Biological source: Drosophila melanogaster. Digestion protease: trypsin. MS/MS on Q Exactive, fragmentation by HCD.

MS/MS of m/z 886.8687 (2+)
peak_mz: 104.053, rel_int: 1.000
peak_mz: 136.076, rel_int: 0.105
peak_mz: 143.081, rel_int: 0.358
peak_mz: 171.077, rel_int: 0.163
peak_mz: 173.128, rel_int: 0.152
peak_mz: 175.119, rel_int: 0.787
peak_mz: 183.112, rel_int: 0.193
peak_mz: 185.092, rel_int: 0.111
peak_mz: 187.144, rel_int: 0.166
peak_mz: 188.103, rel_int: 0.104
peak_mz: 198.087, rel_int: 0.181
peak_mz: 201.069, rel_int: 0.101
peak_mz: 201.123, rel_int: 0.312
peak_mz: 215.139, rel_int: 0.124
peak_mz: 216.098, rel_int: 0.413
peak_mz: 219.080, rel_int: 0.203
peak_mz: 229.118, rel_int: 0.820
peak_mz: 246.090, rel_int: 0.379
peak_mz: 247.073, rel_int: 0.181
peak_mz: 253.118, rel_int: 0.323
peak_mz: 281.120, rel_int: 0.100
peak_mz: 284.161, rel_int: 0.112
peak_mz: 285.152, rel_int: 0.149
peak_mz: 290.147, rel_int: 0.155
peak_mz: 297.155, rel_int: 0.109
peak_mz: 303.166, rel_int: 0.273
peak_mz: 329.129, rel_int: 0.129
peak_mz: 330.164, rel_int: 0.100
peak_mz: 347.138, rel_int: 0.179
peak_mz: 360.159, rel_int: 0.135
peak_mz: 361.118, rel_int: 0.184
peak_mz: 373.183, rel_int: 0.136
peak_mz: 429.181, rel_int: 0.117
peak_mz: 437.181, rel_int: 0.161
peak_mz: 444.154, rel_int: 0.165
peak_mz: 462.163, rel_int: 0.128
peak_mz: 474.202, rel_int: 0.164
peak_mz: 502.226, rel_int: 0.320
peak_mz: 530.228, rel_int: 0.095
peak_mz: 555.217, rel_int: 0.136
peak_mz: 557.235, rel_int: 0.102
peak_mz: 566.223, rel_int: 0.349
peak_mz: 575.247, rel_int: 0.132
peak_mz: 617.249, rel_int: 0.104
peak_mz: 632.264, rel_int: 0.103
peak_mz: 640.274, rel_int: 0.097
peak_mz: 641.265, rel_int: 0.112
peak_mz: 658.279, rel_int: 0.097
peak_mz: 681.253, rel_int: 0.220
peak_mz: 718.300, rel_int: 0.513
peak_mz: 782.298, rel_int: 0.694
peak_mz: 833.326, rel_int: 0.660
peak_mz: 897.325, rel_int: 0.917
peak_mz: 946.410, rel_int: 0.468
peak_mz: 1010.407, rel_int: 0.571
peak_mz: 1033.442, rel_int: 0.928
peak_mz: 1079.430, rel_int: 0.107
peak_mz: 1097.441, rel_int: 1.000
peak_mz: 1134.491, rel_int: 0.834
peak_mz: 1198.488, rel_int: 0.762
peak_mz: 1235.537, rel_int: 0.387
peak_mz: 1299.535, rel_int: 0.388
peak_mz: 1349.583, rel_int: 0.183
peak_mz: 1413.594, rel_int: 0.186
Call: LDMNTTSLDTDEM[Oxidation]DR - confident
Mods: oxidation on M13
Error: -0.7 ppm
Bonds covered: 13 of 14
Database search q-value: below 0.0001
Source protein: Caper, isoform A (Caper, Q9VM49)
Position in protein: 415-429
Neutral mass: 1771.723 Da
Annotation:
104.053,M immonium
1097.441,y9
1033.442,y9-CH4SO
897.325,y7
1134.491,y10-CH4SO
229.118,b2
175.119,y1
1198.488,y10
782.298,y6
833.326,y7-CH4SO
1010.407,y8
718.300,y6-CH4SO
946.410,y8-CH4SO
216.098,int(NT)
1299.535,y11
1235.537,y11-CH4SO
246.090,int(MN)
566.223,y4
502.226,y4-CH4SO
201.123,a2
681.253,y5
219.080,int(DM-CO)
361.118,int(DMN)
1349.583,y12-CH4SO
198.087,int(NT-H2O)
247.073,int(DM)
347.138,int(MNT)
474.202,b4
437.181,y3
290.147,y2
373.183,y3-CH4SO
360.159,b3
575.247,b5
329.129,int(MNT-H2O)
462.163,int(DMNT)
641.265,y11-H2O(2+)
1079.430,y9-H2O
617.249,y5-CH4SO
188.103,int(NT-CO)
557.235,b5-H2O
330.164,int(LDT)